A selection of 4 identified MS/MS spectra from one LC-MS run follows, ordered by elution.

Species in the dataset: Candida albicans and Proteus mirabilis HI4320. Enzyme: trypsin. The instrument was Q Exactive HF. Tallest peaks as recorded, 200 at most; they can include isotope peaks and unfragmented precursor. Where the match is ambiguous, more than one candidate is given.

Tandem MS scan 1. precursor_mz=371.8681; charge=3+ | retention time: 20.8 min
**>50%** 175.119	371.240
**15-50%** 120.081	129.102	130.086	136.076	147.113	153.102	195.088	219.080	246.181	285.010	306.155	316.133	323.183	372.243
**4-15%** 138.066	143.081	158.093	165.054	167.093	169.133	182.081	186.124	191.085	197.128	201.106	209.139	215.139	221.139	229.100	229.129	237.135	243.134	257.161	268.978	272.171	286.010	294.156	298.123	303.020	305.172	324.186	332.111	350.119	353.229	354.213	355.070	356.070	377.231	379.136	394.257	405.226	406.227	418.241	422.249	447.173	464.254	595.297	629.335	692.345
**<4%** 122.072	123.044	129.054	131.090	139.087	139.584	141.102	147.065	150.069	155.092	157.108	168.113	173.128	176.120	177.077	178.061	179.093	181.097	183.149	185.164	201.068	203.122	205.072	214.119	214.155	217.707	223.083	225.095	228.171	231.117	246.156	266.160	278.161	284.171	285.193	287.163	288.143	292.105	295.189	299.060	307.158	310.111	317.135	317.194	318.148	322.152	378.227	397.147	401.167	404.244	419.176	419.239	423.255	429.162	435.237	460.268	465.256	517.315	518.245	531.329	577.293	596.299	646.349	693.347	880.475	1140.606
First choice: KGHVPMSMVK - confident
Intensity explained: 33%
Neutral mass: 1112.582 Da
Labelled peaks: [(129.10, "y1-18"), (130.09, "y1-17"), (131.09, "y1-17 isotope"), (147.11, "y1"), (168.11, "b2-18"), (186.12, "b2"), (228.17, "y2-18"), (246.18, "y2"), (294.16, "int(GHV)"), (295.19, "a3"), (298.12, "int(PMS-18)"), (305.17, "b3-18"), (306.16, "b3-17"), (307.16, "b3-17 isotope"), (316.13, "int(PMS)"), (317.14, "int(PMS) isotope"), (318.15, "int(SMV)"), (323.18, "b3"), (324.19, "b3 isotope"), (332.11, "int(MSM-18)"), (350.12, "int(MSM)"), (394.26, "a4"), (404.24, "b4-18"), (405.23, "b4-17"), (406.23, "b4-17 isotope"), (422.25, "b4"), (423.26, "b4 isotope"), (447.17, "int(PMSM)"), (464.25, "y4"), (465.26, "y4 isotope"), (595.30, "y5"), (596.30, "y5 isotope"), (692.35, "y6"), (693.35, "y6 isotope")]

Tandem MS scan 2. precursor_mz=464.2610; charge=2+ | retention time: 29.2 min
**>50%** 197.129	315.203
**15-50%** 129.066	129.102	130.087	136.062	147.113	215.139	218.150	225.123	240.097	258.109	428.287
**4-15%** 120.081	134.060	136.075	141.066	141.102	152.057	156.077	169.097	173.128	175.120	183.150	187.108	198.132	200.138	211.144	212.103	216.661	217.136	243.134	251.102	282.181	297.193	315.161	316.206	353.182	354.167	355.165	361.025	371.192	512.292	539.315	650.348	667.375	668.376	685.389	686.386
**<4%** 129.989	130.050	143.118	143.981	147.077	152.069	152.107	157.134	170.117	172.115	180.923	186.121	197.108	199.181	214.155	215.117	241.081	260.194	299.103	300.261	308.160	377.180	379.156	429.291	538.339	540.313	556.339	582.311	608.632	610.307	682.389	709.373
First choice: ELEQLPAK - confident
Intensity explained: 58%
Neutral mass: 926.507 Da
Labelled peaks: [(129.10, "y1-18"), (130.09, "y1-17"), (141.10, "int(PA-28)"), (147.11, "y1"), (169.10, "int(PA)"), (183.15, "int(LP-28)"), (200.14, "y2-18"), (211.14, "int(LP)"), (215.14, "a2"), (218.15, "y2"), (225.12, "b2-18"), (240.10, "int(EQ-18)"), (243.13, "b2"), (258.11, "int(EQ)"), (282.18, "int(LPA)"), (297.19, "y3-18"), (315.20, "y3"), (316.21, "y3 isotope"), (353.18, "int(LEQ-18)"), (354.17, "b3-18"), (371.19, "int(LEQ)"), (428.29, "y4"), (429.29, "y4 isotope"), (539.32, "y5-17"), (667.38, "y6-18"), (685.39, "y6"), (686.39, "y6 isotope")]

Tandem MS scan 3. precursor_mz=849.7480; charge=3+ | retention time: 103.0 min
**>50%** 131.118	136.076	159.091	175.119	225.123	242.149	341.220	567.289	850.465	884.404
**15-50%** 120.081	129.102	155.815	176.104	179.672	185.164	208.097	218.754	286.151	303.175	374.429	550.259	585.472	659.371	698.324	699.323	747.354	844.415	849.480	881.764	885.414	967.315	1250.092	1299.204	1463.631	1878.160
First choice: IQSSVTTRPDISQSYWMTYGAR - fairly confident
Intensity explained: 45%
Neutral mass: 2546.222 Da
Labelled peaks: [(136.08, "Imm-Y"), (159.09, "Imm-W"), (175.12, "y1"), (225.12, "b2-17"), (242.15, "b2"), (286.15, "y3-17"), (303.18, "y3"), (550.26, "y5-17"), (567.29, "y5"), (698.32, "y6"), (699.32, "y6 isotope"), (884.40, "y7"), (885.41, "y7 isotope")]

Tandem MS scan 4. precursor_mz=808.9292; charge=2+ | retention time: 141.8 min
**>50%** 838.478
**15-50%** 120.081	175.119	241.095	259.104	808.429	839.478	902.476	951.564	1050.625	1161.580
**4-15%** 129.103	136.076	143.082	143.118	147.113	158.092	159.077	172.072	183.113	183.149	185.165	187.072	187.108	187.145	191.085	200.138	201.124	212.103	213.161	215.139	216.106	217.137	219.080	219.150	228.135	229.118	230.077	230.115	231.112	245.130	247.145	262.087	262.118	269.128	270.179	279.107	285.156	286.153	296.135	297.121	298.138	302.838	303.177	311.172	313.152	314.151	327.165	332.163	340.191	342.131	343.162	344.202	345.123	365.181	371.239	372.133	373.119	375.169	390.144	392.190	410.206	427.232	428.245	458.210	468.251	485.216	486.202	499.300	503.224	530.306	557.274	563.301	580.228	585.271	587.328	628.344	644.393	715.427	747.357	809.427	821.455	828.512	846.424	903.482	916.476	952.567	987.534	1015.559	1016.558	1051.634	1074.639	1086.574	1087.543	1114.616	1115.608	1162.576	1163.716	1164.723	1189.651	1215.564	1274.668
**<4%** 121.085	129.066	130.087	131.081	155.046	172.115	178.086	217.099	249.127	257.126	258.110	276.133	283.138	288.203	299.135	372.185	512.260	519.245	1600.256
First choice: GNSMLVLPLEQM[Oxidation]LR - confident
Intensity explained: 45%
Neutral mass: 1615.844 Da
Labelled peaks: [(155.05, "b2-17"), (158.09, "y1-17"), (172.07, "b2"), (175.12, "y1"), (231.11, "a3"), (241.10, "b3-18"), (259.10, "b3"), (288.20, "y2"), (314.15, "int(SML-18)"), (332.16, "int(SML)"), (344.20, "int(MLV)"), (371.24, "y3-64"), (372.13, "b4-18"), (373.12, "b4-17"), (390.14, "b4"), (485.22, "b5-18"), (486.20, "b5-17"), (499.30, "y4-64"), (503.22, "b5"), (563.30, "y4"), (585.27, "b6-17"), (628.34, "y5-64"), (838.48, "y7-64"), (839.48, "y7-64 isotope"), (902.48, "y7"), (903.48, "y7 isotope"), (951.56, "y8-64"), (952.57, "y8-64 isotope"), (1015.56, "y8"), (1016.56, "y8 isotope"), (1050.63, "y9-64"), (1051.63, "y9-64 isotope"), (1163.72, "y10-64"), (1164.72, "y10-64 isotope")]
Further peaks fit a co-eluting peptide: AASAQDFVIAMLKPR/2 at m/z 809.44, with b2 143.08, b3 230.12, y5 644.39, y6 715.43, y7 828.51